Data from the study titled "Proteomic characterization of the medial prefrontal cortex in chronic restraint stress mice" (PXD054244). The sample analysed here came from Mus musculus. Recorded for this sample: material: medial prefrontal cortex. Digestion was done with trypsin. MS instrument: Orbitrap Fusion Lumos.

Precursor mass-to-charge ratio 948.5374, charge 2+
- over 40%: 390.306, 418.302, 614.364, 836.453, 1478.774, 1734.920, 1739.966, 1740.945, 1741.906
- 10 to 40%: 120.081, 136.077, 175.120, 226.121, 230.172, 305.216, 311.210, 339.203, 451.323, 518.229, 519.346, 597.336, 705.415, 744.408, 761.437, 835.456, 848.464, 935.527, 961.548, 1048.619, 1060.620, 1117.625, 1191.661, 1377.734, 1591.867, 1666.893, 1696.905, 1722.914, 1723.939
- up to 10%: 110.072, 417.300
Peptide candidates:
1. (tmtpro)-ITGEMVLSFPAGITR - near certain
Molecular formula: C79[13C]7H143N19[15N]2O24S | Explained intensity: 60% | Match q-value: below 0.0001 | From protein: SH3-containing GRB2-like protein 3-interacting protein 1 (Sgip1, Q8VD37) | Protein positions: 564-578 | Taxon: Mus musculus | Neutral mass: 1895.060 Da
Annotation: y14 at 1478.774, b1 at 418.302, b5 at 836.453, a1 at 390.306, y6 at 614.364, y1 at 175.120, b4 at 705.415, cleaved tag at 305.216, y11 at 1191.661, y13 at 1377.734, y6-NH3 at 597.336, y8 at 848.464, b6 at 935.527, y9 at 961.548, internal PAG at 226.121, y7 at 761.437, y10 at 1060.620, b2 at 519.346, b7 at 1048.619, F immonium at 120.081, b8-H2O at 1117.625, internal PAGI at 339.203, y7-NH3 at 744.408